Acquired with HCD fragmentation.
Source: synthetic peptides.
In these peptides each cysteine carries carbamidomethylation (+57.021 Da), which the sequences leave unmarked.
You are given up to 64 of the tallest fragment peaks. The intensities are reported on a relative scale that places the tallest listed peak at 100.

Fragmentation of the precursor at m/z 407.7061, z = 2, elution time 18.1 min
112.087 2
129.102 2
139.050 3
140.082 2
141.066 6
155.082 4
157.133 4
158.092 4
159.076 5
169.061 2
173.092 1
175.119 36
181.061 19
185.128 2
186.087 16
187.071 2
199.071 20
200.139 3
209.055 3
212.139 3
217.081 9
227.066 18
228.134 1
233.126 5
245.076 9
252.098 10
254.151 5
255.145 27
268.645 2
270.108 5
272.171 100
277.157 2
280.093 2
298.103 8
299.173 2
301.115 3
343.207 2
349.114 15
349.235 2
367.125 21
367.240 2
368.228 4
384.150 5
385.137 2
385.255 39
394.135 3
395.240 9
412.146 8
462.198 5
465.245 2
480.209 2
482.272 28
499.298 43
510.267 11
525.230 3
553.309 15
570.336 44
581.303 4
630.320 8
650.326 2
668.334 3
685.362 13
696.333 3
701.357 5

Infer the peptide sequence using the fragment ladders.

The uncharged mass of the precursor at m/z 407.7061 (2+) is 813.398 Da.

For the y series, read from the C-terminus and start from water plus a proton (19.018):
y1 175.119: +156.101 = R
y2 272.171: +97.052 = P
y3 385.255: +113.084 = L/I
y4 499.298: +114.043 = N
y5 570.336: +71.038 = A
y6 685.362: +115.026 = D
Final y -> MH+: 129.04 = E

EDANLPR is the matched peptide, and its calculated mass is 813.398 Da. The ladders do not distinguish L from I.

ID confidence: 0.99
Assigned peaks: 112.087 = immonium R-17, 158.092 = y1-17, 159.076 = DA-28 internal, 175.119 = y1, 186.087 = AN internal, 187.071 = DA internal, 200.139 = NL-28 internal, 217.081 = a2, 227.066 = b2-18, 228.134 = NL internal, 245.076 = b2, 255.145 = y2-17, 272.171 = y2, 277.157 = y5-17^2, 298.103 = b3-18, 299.173 = ANL internal, 301.115 = DAN internal, 368.228 = y3-17, 385.255 = y3, 412.146 = b4-18, 482.272 = y4-17, 499.298 = y4, 525.230 = b5-18, 553.309 = y5-17, 570.336 = y5, 668.334 = y6-17, 685.362 = y6